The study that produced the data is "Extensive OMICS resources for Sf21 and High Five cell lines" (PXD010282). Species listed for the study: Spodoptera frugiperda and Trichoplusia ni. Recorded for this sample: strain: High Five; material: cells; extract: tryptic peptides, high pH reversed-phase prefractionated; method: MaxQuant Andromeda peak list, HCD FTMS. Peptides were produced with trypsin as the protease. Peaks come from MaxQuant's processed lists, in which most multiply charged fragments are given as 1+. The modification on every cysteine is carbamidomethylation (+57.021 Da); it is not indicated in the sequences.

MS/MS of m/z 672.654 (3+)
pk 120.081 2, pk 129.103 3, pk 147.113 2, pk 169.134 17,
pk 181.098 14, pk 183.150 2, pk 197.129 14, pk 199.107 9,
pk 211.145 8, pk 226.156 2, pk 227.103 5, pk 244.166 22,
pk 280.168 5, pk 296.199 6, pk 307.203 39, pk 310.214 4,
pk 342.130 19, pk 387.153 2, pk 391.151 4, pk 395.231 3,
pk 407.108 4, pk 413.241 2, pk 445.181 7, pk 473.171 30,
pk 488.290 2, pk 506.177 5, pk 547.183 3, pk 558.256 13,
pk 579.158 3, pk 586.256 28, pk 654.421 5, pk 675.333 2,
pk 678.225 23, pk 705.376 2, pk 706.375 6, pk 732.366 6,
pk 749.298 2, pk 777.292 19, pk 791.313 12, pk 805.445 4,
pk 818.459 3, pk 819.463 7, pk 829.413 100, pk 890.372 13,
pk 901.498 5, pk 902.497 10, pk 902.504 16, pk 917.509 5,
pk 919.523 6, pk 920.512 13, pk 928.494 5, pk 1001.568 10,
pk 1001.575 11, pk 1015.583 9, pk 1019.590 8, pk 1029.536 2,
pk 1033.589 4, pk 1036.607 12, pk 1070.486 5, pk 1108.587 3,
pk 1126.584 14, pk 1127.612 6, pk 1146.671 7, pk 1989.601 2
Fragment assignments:
- y1 +K, 147.11
- y2 +P, 244.17
- y4 +MI, 488.29
- y6 +ED, 732.37
- y7 +P, 829.41
- y9 +TV, 1029.54
- y10 +P, 1126.58
- b4, 387.15
- b5 +C, 547.18
- b6 +M, 678.23
- b7 +V, 777.29
- b8 +L, 890.37
- y2-H2O, 226.16
- a2, 129.10
- a7, 749.30
- int. VLP, 310.21
- int. PED, 342.13
- int. CMV, 391.15
- int. PTVP, 395.23
- int. DCM, 407.11
- int. PEDM, 473.17
- int. DCMV, 506.18
- int. PEDMI, 586.26
Ranked matches:
1. VGDDCMVLPTVPEDMIPK, probability 99%
Modifications: only the fixed ones | Theoretical neutral mass: 2014.9414 Da | Intensity explained: 49% | Cleavages seen: 11 of 17 | Protein match: 1-Cys peroxiredoxin (LOC113495619, A0A7E5VPM0) | Position in protein: 180-197 | Neutral mass: 2014.940 Da